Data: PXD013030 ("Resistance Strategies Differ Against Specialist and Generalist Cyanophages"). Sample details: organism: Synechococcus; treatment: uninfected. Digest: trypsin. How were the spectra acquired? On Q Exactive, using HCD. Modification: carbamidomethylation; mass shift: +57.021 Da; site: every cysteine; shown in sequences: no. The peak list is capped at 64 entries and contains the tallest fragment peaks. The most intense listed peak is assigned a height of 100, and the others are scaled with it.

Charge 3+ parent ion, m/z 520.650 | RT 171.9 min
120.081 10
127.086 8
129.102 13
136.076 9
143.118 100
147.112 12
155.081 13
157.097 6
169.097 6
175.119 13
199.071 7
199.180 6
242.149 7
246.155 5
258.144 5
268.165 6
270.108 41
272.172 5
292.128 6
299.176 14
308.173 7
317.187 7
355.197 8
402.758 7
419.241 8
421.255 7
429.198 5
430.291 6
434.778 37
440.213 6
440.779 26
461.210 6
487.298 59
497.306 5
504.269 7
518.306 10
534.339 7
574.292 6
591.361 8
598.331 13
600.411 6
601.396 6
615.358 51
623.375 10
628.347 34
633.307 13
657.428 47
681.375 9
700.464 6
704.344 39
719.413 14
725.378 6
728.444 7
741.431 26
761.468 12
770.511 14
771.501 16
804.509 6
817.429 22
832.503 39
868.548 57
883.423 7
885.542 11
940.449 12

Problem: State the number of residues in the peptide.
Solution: 16 residues in total.

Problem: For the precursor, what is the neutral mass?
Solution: Evaluating 3 × (m/z − 1.00728) gives 1558.928 Da.

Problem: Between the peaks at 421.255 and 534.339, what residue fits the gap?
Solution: Peak-to-peak difference 113.084; matches leucine or isoleucine (L/I), residue mass 113.084.

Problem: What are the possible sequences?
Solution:
#1 LGHIIGIGAIQGLAAR (99%)

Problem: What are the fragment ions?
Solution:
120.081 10 n/a
127.086 8 n/a
129.102 13 n/a
136.076 9 n/a
143.118 100 a2
147.112 12 n/a
155.081 13 n/a
157.097 6 n/a
169.097 6 n/a
175.119 13 y1
199.071 7 n/a
199.180 6 n/a
242.149 7 int IGA
246.155 5 y2
258.144 5 n/a
268.165 6 n/a
270.108 41 n/a
272.172 5 n/a
292.128 6 n/a
299.176 14 n/a
308.173 7 b3
317.187 7 n/a
355.197 8 n/a
402.758 7 n/a
419.241 8 n/a
421.255 7 b4
429.198 5 n/a
430.291 6 n/a
434.778 37 n/a
440.213 6 n/a
440.779 26 n/a
461.210 6 n/a
487.298 59 y5
497.306 5 n/a
504.269 7 n/a
518.306 10 n/a
534.339 7 b5
574.292 6 n/a
591.361 8 b6
598.331 13 y6-17
600.411 6 n/a
601.396 6 n/a
615.358 51 y6
623.375 10 n/a
628.347 34 n/a
633.307 13 n/a
657.428 47 n/a
681.375 9 n/a
700.464 6 n/a
704.344 39 n/a
719.413 14 n/a
725.378 6 n/a
728.444 7 y7
741.431 26 n/a
761.468 12 b8
770.511 14 n/a
771.501 16 n/a
804.509 6 a9
817.429 22 n/a
832.503 39 b9
868.548 57 n/a
883.423 7 n/a
885.542 11 n/a
940.449 12 n/a